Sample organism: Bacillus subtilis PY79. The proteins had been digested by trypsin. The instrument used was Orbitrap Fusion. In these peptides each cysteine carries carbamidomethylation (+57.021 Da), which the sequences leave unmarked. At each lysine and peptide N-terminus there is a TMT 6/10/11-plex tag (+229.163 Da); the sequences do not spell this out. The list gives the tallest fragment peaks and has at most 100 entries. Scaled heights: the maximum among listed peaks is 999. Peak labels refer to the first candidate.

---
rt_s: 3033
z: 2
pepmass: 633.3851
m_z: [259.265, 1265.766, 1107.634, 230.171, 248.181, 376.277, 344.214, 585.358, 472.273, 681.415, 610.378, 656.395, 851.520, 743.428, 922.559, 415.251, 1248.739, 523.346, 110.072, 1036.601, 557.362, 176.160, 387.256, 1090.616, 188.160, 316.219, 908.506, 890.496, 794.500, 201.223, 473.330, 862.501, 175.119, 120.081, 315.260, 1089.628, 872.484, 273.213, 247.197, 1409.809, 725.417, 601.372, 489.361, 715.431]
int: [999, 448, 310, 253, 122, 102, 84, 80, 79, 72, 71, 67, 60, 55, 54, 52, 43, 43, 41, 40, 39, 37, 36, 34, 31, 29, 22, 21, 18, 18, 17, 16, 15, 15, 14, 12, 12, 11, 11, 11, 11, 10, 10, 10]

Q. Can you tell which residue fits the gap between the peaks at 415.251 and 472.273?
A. The spacing of 57.022 matches glycine (G), whose residue mass is 57.021.

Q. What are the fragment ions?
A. 1265.766 [prec], 230.171 [intact tag], 376.277 [y1], 344.214 [b1], 585.358 [b4], 472.273 [b3], 681.415 [y4], 610.378 [y3], 656.395 [b5], 851.520 [y6], 743.428 [b6], 922.559 [y7], 415.251 [b2], 523.346 [y2], 557.362 [a4], 387.256 [a2], 316.219 [a1], 890.496 [b7], 794.500 [y5], 862.501 [a7], 120.081 [immonium F], 872.484 [b7-18], 725.417 [b6-18], 715.431 [a6]

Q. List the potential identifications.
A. NAGLASFK - 99%

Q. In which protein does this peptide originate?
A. ATP phosphoribosyltransferase regulatory subunit (hisZ, O34459), residues 149 to 156.

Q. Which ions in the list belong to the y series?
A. y1, y2, y3, y4, y5, y6 and y7.